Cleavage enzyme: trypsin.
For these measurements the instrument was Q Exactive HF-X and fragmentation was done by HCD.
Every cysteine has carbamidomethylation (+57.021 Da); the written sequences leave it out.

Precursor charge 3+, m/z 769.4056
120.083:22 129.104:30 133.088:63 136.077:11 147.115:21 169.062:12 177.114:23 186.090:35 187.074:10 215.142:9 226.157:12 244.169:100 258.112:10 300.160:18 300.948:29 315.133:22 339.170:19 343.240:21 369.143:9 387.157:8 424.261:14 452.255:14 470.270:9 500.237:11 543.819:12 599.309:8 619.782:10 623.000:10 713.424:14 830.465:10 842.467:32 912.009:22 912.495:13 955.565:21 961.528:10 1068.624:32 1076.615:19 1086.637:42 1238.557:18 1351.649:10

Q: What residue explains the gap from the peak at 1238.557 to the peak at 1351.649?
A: Peak-to-peak difference 113.092; matches leucine or isoleucine (L/I), residue mass 113.084.

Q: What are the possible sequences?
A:
* ANEFFGKWEELLEEQIVPK, 0.99

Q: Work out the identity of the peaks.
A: [(120.083, "F immonium"), (129.104, "y1-H2O"), (147.115, "y1"), (169.062, "b2-NH3"), (186.090, "b2"), (226.157, "y2-H2O"), (244.169, "y2"), (258.112, "int EQ"), (315.133, "b3"), (343.240, "y3"), (369.143, "int EEQ-H2O"), (387.157, "int EEQ"), (470.270, "int EQIV"), (500.237, "int LEEQ"), (619.782, "b10++"), (713.424, "y6"), (842.467, "y7"), (955.565, "y8"), (1068.624, "y9"), (1238.557, "b10"), (1351.649, "b11")]

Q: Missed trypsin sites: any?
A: Cleavage did not occur after K7; the total is 1.